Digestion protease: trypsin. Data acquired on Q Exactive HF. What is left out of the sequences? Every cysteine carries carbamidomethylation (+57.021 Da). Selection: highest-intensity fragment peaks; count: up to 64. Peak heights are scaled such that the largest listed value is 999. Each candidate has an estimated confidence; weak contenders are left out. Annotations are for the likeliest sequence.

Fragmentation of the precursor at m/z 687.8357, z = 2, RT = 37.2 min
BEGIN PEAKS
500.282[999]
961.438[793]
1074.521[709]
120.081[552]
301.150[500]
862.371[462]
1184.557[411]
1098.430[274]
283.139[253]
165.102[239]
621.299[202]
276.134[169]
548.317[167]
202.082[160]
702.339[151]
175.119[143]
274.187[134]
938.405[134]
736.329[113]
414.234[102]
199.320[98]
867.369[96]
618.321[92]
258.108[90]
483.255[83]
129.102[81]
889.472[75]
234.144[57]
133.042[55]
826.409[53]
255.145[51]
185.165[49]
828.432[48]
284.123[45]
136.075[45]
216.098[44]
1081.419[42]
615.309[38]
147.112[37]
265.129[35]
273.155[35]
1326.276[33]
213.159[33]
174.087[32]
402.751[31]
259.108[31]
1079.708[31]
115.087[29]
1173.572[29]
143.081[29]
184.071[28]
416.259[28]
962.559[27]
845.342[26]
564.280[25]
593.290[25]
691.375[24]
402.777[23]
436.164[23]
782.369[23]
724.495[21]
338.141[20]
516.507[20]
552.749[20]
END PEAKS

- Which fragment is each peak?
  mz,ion
133.042,immonium C(cam)
174.087,a(2)
175.119,y(1)
184.071,b(2)-H2O
185.165,int(VI-CO)
202.082,b(2)
213.159,int(VI)
273.155,a(3)
274.187,y(2)
283.139,b(3)-H2O
284.123,b(3)-NH3
301.150,b(3)
414.234,b(4)
483.255,y(4)-NH3
500.282,y(4)
615.309,y(5)
702.339,y(6)
845.342,y(7)-NH3
862.371,y(7)
961.438,y(8)
1074.521,y(9)

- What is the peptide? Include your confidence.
  NSVIVCSDPEVR
Certainty: near certain
Likely interfering peptide: FQCAMDGGCLSK, charge 2, m/z 687.29; its peaks: y(1) 147.112, y(2) 234.144, b(2) 276.134, b(3) 436.164, y(5) 564.280, y(6) 621.299, y(7) 736.329, y(8) 867.369, y(9) 938.405, y(10) 1098.430